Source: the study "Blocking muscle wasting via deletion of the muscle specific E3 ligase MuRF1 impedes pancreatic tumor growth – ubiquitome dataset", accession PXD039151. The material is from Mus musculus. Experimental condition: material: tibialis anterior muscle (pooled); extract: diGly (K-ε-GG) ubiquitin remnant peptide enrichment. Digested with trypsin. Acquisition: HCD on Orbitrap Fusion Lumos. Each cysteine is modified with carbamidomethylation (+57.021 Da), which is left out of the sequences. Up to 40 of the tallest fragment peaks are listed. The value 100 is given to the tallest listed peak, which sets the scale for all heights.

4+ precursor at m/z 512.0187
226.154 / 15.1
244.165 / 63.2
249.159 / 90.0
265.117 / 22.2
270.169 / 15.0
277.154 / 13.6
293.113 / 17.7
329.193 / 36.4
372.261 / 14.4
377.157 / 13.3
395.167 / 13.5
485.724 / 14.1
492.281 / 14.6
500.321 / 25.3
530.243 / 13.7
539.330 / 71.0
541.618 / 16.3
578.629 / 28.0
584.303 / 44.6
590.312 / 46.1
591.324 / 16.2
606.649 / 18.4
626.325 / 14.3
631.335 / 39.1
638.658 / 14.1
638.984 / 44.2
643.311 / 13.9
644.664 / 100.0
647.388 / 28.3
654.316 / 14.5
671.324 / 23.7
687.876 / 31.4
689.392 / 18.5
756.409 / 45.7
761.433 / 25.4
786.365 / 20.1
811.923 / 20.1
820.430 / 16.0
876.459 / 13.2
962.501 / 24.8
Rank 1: LYEQHLGK(gg)SNNFQKPK 0.99
Chemical formula: C91H141N27O27 | Calculated monoisotopic mass: 2044.0490 Da | Precursor error: -1.6 ppm | Intensity explained: 62% | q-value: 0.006 | Neutral mass: 2044.046 Da | Order not fixed by the main ion series: G7-K8, S9-N10, P15-K16
Annotated peaks: {"y2-H2O": 226.15, "y2": 244.17, "a2": 249.16, "internal-YE-CO": 265.12, "b2": 277.15, "internal-YE": 293.11, "y3": 372.26, "internal-EQH-H2O": 377.16, "internal-EQH": 395.17, "y4": 500.32, "y14+++": 590.31, "y10++": 631.34, "y15+++": 644.66, "y5": 647.39, "b5": 671.32, "y11++": 687.88, "y12++": 756.41, "y6": 761.43, "y13-NH3++": 811.92, "y13++": 820.43, "y14-NH3++": 876.46, "y8": 962.50}